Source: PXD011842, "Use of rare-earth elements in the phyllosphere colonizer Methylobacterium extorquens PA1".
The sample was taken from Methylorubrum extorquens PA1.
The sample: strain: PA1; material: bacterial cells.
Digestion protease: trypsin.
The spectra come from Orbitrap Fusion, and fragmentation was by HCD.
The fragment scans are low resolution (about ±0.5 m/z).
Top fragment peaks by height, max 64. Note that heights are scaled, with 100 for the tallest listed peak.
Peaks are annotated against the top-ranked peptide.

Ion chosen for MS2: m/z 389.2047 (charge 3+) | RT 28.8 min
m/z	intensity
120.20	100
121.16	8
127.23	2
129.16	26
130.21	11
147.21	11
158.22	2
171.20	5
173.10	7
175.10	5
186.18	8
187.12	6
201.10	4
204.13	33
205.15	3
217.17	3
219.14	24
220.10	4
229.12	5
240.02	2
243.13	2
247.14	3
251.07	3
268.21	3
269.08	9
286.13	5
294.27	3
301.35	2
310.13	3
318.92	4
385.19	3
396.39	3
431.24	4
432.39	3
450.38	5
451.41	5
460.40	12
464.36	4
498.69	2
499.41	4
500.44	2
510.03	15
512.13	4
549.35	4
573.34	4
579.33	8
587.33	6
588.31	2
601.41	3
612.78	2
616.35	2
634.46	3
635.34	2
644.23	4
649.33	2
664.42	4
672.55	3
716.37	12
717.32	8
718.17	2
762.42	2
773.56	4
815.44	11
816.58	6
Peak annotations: [(147.21, "y(1) +K"), (204.13, "y(2) +G"), (269.08, "y(5)++ +FAD"), (634.46, "y(6) +P"), (460.40, "y(8)++ +ER"), (510.03, "y(9)++ +V"), (247.14, "b(2) +FV"), (129.16, "y(1)-H2O"), (186.18, "y(2)-H2O"), (219.14, "a(2)"), (120.20, "immonium F")]
Rank 1: FVERPFADGK (0.98)
Molecular formula: C54H80N14O15
Monoisotopic mass: 1164.5928 Da
Share of listed intensity explained: 52%
Backbone bonds with an ion: 6 of 9
Order not fixed by the main ion series: E3-R4, F6-D8